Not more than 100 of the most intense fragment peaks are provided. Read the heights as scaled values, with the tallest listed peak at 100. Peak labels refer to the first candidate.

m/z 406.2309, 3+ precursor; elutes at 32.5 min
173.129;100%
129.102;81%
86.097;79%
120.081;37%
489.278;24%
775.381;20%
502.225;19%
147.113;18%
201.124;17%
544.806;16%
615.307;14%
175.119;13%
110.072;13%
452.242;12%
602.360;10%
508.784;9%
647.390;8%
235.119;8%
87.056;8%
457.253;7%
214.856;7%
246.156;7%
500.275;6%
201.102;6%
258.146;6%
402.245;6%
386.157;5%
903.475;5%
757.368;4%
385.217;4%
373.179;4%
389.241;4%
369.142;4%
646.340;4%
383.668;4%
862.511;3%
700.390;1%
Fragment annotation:
147.113,y1
389.241,y3
646.340,y5
775.381,y6
903.475,y7
452.242,y7 2+
508.784,y8 2+
201.124,b2
700.390,b6
129.102,y1-H2O
258.146,y2-H2O
500.275,y4-NH3
757.368,y6-H2O
173.129,a2
86.097,imm L/I
Peptide candidates:
#1 SLLKEEQLEK (prob. 99%)
Modifications: none; Calculated monoisotopic mass: 1215.6711 Da; Mass error: -0.2 ppm; Bonds covered: 7 of 9; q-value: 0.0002; From protein: Protein PIMREG (Pimreg, Q8BFY7); Position in protein: 16-25; Residues the ladder does not order: S1-L2, L8-E9

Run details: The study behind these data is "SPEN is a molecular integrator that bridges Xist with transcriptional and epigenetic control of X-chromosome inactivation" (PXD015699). The material is from Mus musculus. Sample conditions: material: nuclear extract; extract: GFP-trap immunoprecipitate. The enzyme used for digestion was trypsin. Instrument = Q Exactive HF-X; fragmentation = HCD.